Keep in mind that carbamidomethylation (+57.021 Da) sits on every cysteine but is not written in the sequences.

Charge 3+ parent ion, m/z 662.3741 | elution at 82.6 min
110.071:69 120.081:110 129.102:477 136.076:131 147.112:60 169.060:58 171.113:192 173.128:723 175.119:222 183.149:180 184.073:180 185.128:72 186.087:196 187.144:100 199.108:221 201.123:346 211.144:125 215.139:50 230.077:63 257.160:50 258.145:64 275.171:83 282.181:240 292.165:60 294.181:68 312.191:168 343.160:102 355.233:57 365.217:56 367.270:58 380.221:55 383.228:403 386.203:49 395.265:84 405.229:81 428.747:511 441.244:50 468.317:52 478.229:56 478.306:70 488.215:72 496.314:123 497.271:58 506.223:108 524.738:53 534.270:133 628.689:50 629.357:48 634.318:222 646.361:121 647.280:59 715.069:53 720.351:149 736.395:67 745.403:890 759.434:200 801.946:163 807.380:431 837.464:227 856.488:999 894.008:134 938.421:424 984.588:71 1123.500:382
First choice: TPIALPTGSYKPPSSLLSR
Confidence: 0.99
Mods: none; Chemical formula: C90H149N23O27; Monoisotopic mass: 1984.0993 Da; Error: +0.6 ppm; Bonds covered: 9 of 18; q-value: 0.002; From protein: Isoform aa (A0A0F7SHL8); Position in protein: 951-969; Organism: Phaffia rhodozyma; Neutral mass: 1984.100 Da
Identified fragments: [(136.076, "immonium Y"), (171.113, "a2"), (173.128, "SL-CO internal"), (175.119, "y1"), (183.149, "PI-CO internal"), (185.128, "IA internal"), (199.108, "b2"), (201.123, "SL internal"), (211.144, "PI internal"), (282.181, "PIA internal"), (292.165, "YK internal"), (294.181, "b3-H2O"), (312.191, "b3"), (343.160, "PTGS internal"), (355.233, "a4"), (365.217, "b4-H2O"), (380.221, "y7^2+"), (383.228, "b4"), (395.265, "PIAL internal"), (428.747, "y8^2+"), (468.317, "a5"), (478.306, "b5-H2O"), (496.314, "b5"), (506.223, "PTGSY internal"), (628.689, "y18^3+"), (634.318, "PTGSYK internal"), (736.395, "y14-H2O^2+"), (745.403, "y14^2+"), (759.434, "y7"), (801.946, "y15^2+"), (837.464, "y16^2+"), (856.488, "y8"), (894.008, "y17^2+"), (984.588, "y9")]

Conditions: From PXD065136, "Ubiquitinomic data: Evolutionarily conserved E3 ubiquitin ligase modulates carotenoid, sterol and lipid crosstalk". The specimen is from Phaffia rhodozyma. Recorded for this sample: strain: CBS 6938; material: cells; time: 12 h culture; extract: K-ε-GG ubiquitin remnant peptide enrichment. The digesting enzyme was trypsin. For these measurements the instrument was Q Exactive HF-X and fragmentation was done by HCD.